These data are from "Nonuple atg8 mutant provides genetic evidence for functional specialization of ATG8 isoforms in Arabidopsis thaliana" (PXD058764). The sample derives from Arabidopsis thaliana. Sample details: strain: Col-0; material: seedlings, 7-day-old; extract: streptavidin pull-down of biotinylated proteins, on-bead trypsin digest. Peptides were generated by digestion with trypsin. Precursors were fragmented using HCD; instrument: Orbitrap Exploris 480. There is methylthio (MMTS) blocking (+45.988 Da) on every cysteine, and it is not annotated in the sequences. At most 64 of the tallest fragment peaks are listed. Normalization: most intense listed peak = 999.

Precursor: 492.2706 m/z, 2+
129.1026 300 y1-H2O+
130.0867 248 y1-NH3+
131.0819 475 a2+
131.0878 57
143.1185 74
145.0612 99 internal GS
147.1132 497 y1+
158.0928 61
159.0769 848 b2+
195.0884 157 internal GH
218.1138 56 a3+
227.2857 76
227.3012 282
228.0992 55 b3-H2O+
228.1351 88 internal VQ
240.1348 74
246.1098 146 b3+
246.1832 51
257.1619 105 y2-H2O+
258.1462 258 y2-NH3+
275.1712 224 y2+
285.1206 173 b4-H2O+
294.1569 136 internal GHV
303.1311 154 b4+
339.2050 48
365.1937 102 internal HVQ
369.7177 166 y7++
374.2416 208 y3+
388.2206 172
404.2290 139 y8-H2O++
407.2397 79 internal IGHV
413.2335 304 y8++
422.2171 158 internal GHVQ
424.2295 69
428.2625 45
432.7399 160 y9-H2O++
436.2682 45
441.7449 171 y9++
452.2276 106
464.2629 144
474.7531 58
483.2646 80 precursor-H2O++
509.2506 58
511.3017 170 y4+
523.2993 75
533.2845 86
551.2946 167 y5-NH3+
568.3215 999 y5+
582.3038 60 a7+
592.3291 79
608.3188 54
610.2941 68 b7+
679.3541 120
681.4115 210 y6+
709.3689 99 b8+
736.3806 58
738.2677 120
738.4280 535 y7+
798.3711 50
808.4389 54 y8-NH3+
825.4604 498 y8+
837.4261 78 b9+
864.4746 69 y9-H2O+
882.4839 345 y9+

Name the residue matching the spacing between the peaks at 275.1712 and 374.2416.
Subtraction gives 99.0704, which matches the residue mass of valine (V) (99.0684).

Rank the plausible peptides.
- TGSGIGHVQK (0.90)